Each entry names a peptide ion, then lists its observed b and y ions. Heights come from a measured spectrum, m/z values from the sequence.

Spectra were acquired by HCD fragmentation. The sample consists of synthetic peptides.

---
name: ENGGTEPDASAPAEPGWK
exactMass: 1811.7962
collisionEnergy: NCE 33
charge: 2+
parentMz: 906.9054
mass: [147.1128, 244.0928, 333.1921, 487.2664, 728.3412, 784.3988, 855.4359, 942.4680, 1013.5051, 1128.5320, 1225.5848, 1354.6273]
abundance: [8, 5, 10, 100, 18, 58, 18, 14, 16, 7, 61, 7]
assignment: ["y1", "b2", "y2", "y4", "y14++", "y7", "y8", "y9", "y10", "y11", "y12", "y13"]

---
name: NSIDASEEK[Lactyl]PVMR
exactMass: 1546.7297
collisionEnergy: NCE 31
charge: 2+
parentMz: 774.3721
mass: [175.1190, 202.0822, 306.1594, 315.1663, 405.2278, 430.1932, 501.2303, 502.2806, 524.2606, 559.7792, 588.2624, 617.2926, 673.8347, 702.3967, 831.4393, 960.4819, 1047.5139, 1118.5510, 1233.5780, 1346.6620]
abundance: [100, 17, 2, 8, 1, 6, 1, 19, 1, 2, 1, 2, 1, 14, 9, 5, 15, 8, 24, 5]
assignment: ["y1", "b2", "y2", "b3", "y3", "b4", "b5", "y4", "y8++", "y9++", "b6", "y10++", "y11++", "y5", "y6", "y7", "y8", "y9", "y10", "y11"]

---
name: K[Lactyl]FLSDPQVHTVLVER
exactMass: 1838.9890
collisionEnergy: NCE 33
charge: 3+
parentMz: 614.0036
mass: [175.1190, 304.1616, 332.1711, 348.1918, 403.2299, 427.2481, 461.2758, 476.7823, 516.3140, 540.8116, 548.3079, 589.3380, 613.3142, 615.3824, 646.8515, 663.3348, 690.3675, 716.4301, 746.9095, 760.3876, 820.4437, 853.4890, 888.4462, 952.5574, 987.5146, 1080.6160, 1177.6688, 1292.6957, 1379.7278]
abundance: [13, 4, 1, 27, 5, 8, 16, 3, 10, 3, 1, 100, 1, 13, 9, 6, 14, 33, 26, 1, 9, 61, 2, 29, 1, 7, 16, 2, 4]
assignment: ["y1", "y2", "b5++", "b2", "y3", "y7++", "b3", "y8++", "y4", "y9++", "b4", "y10++", "b10++", "y5", "y11++", "b5", "y12++", "y6", "y13++", "b6", "y14++", "y7", "b7", "y8", "b8", "y9", "y10", "y11", "y12"]

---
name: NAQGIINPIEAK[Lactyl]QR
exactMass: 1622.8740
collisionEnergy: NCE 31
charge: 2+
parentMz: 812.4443
mass: [175.1190, 186.0873, 303.1775, 314.1459, 371.1674, 457.2587, 484.2514, 503.2936, 574.3307, 703.3734, 755.4229, 816.4574, 913.5101, 1027.5531, 1121.5950, 1140.6372, 1310.7427, 1438.8013]
abundance: [97, 52, 12, 71, 84, 34, 25, 17, 18, 27, 2, 25, 100, 62, 1, 75, 32, 1]
assignment: ["y1", "b2", "y2", "b3", "b4", "y7++", "b5", "y3", "y4", "y5", "y13++", "y6", "y7", "y8", "b11", "y9", "y11", "y12"]